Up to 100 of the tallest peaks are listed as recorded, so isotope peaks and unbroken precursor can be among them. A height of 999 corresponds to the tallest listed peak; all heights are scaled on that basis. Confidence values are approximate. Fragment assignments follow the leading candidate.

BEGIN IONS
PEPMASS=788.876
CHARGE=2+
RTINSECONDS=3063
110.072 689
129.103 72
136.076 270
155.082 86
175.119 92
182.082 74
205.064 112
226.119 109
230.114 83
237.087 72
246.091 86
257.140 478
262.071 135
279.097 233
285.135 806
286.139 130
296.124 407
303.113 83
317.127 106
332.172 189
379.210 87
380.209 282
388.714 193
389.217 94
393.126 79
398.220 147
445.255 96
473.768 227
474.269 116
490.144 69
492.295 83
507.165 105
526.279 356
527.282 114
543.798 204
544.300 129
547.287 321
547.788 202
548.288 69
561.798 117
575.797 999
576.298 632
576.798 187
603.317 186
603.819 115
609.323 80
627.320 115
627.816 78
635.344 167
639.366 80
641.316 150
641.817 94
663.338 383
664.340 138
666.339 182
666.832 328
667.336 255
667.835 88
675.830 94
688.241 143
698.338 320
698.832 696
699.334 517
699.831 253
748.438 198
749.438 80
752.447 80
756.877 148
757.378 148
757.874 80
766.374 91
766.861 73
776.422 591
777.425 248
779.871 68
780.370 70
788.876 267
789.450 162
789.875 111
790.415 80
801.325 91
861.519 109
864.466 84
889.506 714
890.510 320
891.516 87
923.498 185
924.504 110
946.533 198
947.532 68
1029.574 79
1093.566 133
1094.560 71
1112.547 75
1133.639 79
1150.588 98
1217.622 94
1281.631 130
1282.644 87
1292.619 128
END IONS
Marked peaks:
  182.08 y1 +Y
  296.12 y2 +N
  688.24 y6
  801.33 y7 +L
  1292.62 y11
  285.14 b2 +HF
  398.22 b3 +L
  526.28 b4 +Q
  663.34 b5 +H
  776.42 b6 +L
  388.71 b6 2+
  889.51 b7 +L
  445.26 b7 2+
  946.53 b8 +G
  473.77 b8 2+
  1093.57 b9 +M(ox)
  547.29 b9 2+
  1150.59 b10 +G
  575.80 b10 2+
  1281.63 b11 +M
  641.32 b11 2+
  698.34 b12 2+ +N
  279.10 y2-NH3
  380.21 b3-H2O
  1217.62 b11-CH4SO
  257.14 a2
  635.34 a5
  756.88 prec-CH4SO 2+
  779.87 prec-H2O 2+
  788.88 prec 2+
  205.06 int. GM(ox)
  246.09 int. MN
  303.11 int. GMN
  379.21 int. LQH
  389.22 int. FLQ
  393.13 int. GM(ox)GM
  492.30 int. LQHL
  110.07 immonium H
  136.08 immonium Y
  286.14 b2 M+1
  474.27 b8 2+ M+1
  527.28 b4 M+1
  547.79 b9 2+ M+1
  548.29 b9 2+ M+2
  576.30 b10 2+ M+1
  576.80 b10 2+ M+2
  641.82 b11 2+ M+1
  664.34 b5 M+1
  757.38 prec-CH4SO 2+ M+1
  757.87 prec-CH4SO 2+ M+2
  777.43 b6 M+1
  780.37 prec-H2O 2+ M+1
  890.51 b7 M+1
  891.52 b7 M+2
  947.53 b8 M+1
  1094.56 b9 M+1
  1282.64 b11 M+1
Interpretation: HFLQHLLGM(ox)GMNY
Match confidence: 0.99
Competing matches: n/a
Monoisotopic mass: 1575.7326 Da | Protein: SHC-transforming protein 4 (SHC4, Q6S5L8) | Location: 180-192 | Organism: Homo sapiens | Neutral mass: 1575.737 Da | Order not shown by the fragments: H1-F2

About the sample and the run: Organism: Homo sapiens. Precursor fragmentation: HCD.